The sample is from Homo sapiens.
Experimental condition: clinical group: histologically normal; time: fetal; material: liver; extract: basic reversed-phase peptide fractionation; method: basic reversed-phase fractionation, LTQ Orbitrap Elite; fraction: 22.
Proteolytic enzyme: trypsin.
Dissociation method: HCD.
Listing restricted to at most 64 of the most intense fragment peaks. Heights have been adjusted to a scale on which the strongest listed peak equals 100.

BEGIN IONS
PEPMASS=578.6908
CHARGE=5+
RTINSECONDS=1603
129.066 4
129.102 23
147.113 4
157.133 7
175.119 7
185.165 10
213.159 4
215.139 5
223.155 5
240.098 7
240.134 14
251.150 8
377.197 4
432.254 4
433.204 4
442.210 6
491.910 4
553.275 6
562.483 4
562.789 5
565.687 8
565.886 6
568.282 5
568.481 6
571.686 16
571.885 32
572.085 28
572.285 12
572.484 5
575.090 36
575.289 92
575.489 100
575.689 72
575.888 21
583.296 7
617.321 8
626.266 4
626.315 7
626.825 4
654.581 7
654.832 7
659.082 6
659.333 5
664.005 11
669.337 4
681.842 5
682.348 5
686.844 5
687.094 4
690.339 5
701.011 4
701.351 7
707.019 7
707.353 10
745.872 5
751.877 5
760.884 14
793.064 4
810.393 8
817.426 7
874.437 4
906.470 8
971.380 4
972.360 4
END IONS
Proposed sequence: QQEKEKELEKEQEKQREMEKER [confident, 99%]
Chemical formula: C118H201N37O45S; Protein's organism: Homo sapiens; Observed mass: 2888.418 Da; Order taken from the database: Q1-K6, Q15-E19, K20-E21
Peak identities:
* 175.119 = y1
* 240.098 = b2-NH3
* 377.197 = b6-H2O++
* 432.254 = y3
* 442.210 = b7-NH3++
* 553.275 = y8++
* 575.090 = precursor-H2O^5
* 575.289 = precursor-NH3^5
* 575.489 = precursor-NH3^5 13C
* 575.689 = precursor-NH3^5 13C2
* 575.888 = precursor-NH3^5 13C3
* 583.296 = y13+++
* 617.321 = y9++
* 626.315 = y14+++
* 626.825 = b10-H2O++
* 664.005 = y15+++
* 681.842 = y10++
* 682.348 = y10++ 13C
* 707.019 = y16+++
* 707.353 = y16+++ 13C
* 745.872 = y11++
* 810.393 = y12++
* 874.437 = y13++